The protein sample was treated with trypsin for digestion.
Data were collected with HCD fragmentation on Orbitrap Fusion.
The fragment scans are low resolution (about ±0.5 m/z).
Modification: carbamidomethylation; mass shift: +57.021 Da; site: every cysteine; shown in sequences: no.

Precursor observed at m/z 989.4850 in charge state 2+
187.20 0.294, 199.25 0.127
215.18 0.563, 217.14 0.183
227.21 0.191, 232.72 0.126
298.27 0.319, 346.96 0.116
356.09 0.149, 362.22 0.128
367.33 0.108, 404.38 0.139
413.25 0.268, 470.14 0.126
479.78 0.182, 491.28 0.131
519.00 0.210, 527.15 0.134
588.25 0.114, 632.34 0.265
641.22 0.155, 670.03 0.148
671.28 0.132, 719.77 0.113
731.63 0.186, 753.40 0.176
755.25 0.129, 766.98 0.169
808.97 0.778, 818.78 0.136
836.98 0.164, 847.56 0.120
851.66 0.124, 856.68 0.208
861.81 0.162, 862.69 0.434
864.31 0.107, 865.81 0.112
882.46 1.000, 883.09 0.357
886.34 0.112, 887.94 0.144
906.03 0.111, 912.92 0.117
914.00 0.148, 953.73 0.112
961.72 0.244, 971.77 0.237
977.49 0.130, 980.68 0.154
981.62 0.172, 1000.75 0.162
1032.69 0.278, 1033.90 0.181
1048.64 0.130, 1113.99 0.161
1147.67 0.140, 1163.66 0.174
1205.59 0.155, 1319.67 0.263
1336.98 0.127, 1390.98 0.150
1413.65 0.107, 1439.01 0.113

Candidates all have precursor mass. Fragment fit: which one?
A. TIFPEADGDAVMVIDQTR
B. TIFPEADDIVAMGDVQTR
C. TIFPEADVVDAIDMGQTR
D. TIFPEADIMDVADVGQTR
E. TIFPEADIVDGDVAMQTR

Option A, TIFPEADGDAVMVIDQTR. Count the b and y ions that match: 15 for A, 8 for B, 8 for C, 9 for D and 9 for E.

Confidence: secure
Identified fragments:
187.20	a2
215.18	b2
362.22	b3
404.38	y3
588.25	b5
632.34	y5
731.63	y6
808.97	y15^2
862.69	y7
882.46	y16^2
961.72	y8
980.68	precursor-H2O^2
1032.69	y9
1147.67	y10
1319.67	y12
1390.98	y13